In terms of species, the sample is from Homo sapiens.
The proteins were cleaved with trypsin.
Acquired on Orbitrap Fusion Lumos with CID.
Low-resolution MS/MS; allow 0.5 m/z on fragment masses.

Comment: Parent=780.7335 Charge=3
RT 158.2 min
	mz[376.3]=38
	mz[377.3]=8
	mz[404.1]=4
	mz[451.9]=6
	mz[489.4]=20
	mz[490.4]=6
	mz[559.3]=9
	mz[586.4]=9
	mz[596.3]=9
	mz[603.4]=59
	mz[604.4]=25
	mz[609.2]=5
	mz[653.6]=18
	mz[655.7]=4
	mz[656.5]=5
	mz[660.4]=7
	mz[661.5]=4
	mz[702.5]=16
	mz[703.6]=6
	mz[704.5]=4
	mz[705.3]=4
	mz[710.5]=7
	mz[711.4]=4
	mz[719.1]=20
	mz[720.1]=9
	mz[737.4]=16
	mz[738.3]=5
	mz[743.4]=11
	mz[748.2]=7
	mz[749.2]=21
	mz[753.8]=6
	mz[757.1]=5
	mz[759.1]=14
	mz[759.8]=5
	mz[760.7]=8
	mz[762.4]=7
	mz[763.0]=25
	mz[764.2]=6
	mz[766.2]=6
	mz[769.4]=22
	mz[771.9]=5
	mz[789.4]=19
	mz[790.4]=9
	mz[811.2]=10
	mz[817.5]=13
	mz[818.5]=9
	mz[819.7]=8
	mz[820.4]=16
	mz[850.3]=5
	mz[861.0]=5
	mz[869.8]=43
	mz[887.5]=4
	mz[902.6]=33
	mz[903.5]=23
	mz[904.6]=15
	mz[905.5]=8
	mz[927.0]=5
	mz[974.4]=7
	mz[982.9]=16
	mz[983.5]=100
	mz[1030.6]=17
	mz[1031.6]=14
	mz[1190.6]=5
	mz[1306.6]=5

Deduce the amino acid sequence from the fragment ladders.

At charge 3+, a precursor m/z of 780.7335 gives a neutral mass of 2339.179 Da.

y series (read from the C-terminus; start 19.018, water plus a proton):
y1 376.3: +357.3 = K(+229.16)
y2 489.4: +113.1 = L/I
y3 603.4: +114.0 = N
y4 702.5: +99.1 = V
y5 817.5: +115.0 = D
y6 904.6: +87.1 = S
How far from the last y ion to MH+? 1435.6 = a gap (residues unknown)

b series, read from the N-terminus, beginning at a proton (1.007):
b? 559.3: +558.3 = a gap (residues unknown)
b? 660.4: +101.1 = T
b? 789.4: +129.0 = E
b? 902.6: +113.2 = L/I
b? 1030.6: +128.0 = Q
b? 1190.6: +160.0 = C(+57.02)

Between the cleavages of b 1190.6 and y 904.6, by the precursor mass: 246.0 = a gap consistent with D + M, or F + V, or M(+15.99) + V

The steps fix (558.3 Da)TELQC(cam)(246.0 Da)SDVNLK(tmt), where a mass stands for residues that they leave open. Any L could be I.

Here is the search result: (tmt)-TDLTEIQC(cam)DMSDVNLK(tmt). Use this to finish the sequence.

The gap of 558.3 is (tmt)-TDL, calculated 558.322.
The gap of 246.0 is DM, calculated 246.067.
The peptide's calculated mass is 2339.175 Da.

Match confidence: 99%
Ion assignments:
y1 376.3
y2 489.4
y3 603.4
y4 702.5
y5 817.5
y6 904.6
b3 559.3
b4 660.4
b5 789.4
b6 902.6
b7 1030.6
b8 1190.6
b8++ 596.3
b9++ 653.6
b10++ 719.1
b11++ 762.4
b13++ 869.8
b15++ 982.9
y3-NH3 586.4
y6-NH3 887.5
y1 isotope 377.3
y2 isotope 490.4
y3 isotope 604.4
b4 isotope 661.5
y4 isotope 703.6
b5 isotope 790.4
y5 isotope 818.5
b6 isotope 903.5
y6 isotope 905.5
b7 isotope 1031.6